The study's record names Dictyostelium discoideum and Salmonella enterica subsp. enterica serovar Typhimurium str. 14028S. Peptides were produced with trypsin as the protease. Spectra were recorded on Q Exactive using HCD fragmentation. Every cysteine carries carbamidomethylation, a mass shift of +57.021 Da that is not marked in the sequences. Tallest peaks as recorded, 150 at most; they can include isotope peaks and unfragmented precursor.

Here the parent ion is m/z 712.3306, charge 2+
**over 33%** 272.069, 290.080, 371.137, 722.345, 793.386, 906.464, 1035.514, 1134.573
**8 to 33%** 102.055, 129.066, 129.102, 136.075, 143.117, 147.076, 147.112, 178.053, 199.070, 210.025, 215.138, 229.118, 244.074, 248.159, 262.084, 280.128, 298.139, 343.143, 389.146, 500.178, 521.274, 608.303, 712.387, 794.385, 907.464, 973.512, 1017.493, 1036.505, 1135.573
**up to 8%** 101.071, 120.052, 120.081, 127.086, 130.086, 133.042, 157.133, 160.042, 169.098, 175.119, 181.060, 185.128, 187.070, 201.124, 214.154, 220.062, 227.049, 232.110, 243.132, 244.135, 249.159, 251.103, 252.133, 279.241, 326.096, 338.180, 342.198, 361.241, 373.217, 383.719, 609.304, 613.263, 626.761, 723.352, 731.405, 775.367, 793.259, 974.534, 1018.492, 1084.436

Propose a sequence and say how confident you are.
1. ECVELANSCLTK | 0.99

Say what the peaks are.
102.055 = a_1+, 129.102 = y_1-H2O+, 130.086 = y_1-NH3+, 133.042 = immonium C(cam), 147.112 = y_1+, 157.133 = int LA-CO, 185.128 = int LA, 201.124 = int VE-CO, 215.138 = int LT, 229.118 = int VE, 243.132 = int EL, 248.159 = y_2+, 262.084 = a_2+, 272.069 = b_2-H2O+, 290.080 = b_2+, 342.198 = int VEL, 361.241 = y_3+, 371.137 = b_3-H2O+, 389.146 = b_3+, 500.178 = b_4-H2O+, 521.274 = y_4+, 608.303 = y_5+, 609.304 = y_5+ iso1, 613.263 = b_5-H2O+, 722.345 = y_6+, 723.352 = y_6+ iso1, 775.367 = y_7-H2O+, 793.386 = y_7+, 794.385 = y_7+ iso1, 906.464 = y_8+, 907.464 = y_8+ iso1, 1017.493 = y_9-H2O+, 1018.492 = y_9-H2O+ iso1, 1035.514 = y_9+, 1134.573 = y_10+, 1135.573 = y_10+ iso1

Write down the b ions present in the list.
b2 and b3.